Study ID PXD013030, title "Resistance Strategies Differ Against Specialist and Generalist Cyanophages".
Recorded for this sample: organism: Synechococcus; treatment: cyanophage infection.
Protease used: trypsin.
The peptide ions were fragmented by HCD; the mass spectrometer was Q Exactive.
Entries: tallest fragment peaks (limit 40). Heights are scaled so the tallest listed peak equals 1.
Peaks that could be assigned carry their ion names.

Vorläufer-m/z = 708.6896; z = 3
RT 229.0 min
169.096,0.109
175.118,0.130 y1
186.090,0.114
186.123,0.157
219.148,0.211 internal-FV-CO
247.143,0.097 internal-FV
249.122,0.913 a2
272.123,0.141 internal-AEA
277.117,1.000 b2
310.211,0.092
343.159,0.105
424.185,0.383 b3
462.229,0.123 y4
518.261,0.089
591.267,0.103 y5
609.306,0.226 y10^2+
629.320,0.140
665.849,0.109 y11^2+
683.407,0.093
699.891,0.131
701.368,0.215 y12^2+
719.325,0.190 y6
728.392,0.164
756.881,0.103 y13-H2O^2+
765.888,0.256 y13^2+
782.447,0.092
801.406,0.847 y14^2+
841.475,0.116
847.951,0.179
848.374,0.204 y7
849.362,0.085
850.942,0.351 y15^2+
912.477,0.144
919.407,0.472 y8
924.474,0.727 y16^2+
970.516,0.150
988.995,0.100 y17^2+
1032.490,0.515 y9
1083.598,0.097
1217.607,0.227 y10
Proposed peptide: FEFVAEAIK[Carbamidomethyl]LAEQETGER (fairly high)
Modifications: carbamidomethylation on K9; Elemental formula: C94H146N24O32; Theoretical neutral mass: 2123.0535 Da; Bond coverage: 15 of 17; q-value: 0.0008; Order not fixed by the main ion series: T15-E17